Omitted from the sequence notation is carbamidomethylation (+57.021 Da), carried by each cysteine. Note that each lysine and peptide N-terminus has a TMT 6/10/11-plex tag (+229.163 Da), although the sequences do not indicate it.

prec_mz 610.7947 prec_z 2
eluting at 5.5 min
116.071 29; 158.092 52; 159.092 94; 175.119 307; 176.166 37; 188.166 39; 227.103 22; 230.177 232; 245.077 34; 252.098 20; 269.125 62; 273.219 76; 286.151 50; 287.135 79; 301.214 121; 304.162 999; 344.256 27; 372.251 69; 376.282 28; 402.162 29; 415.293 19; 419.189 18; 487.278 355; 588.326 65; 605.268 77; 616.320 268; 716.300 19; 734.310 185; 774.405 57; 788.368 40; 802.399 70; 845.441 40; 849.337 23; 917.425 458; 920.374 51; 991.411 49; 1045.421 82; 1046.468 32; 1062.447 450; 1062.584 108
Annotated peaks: y1 = 175.119, y2 = 304.162, y3 = 419.189, y4 = 605.268, y5 = 734.310, y6 = 849.337, y7 = 920.374, b4 = 616.320, b5 = 802.399, b6 = 917.425, b7 = 1046.468, y1-NH3 = 158.092, y2-H2O = 286.151, y2-NH3 = 287.135, y3-NH3 = 402.162, y5-H2O = 716.300, internal-DE = 245.077, imm. W = 159.092
Putative peptide: AADEWDER
Probability: 99%
Close rivals: none in contention
Chemical formula: C49[13C]4H78N13[15N]O19
Mass error: +6.2 ppm
Explained intensity: 58%
Bond coverage: 7 of 7
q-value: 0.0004
Protein match: Acidic protein MsyB (msyB, P25738)
Protein positions: 117-124
Protein's organism: Escherichia coli

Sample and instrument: The sample was taken from Escherichia coli. Recorded for this sample: strain: DH5-alpha; material: cell lysate digest; medium: LB broth. Protease for the digest: trypsin. Tandem mass spectra were obtained on Orbitrap Fusion by means of HCD fragmentation.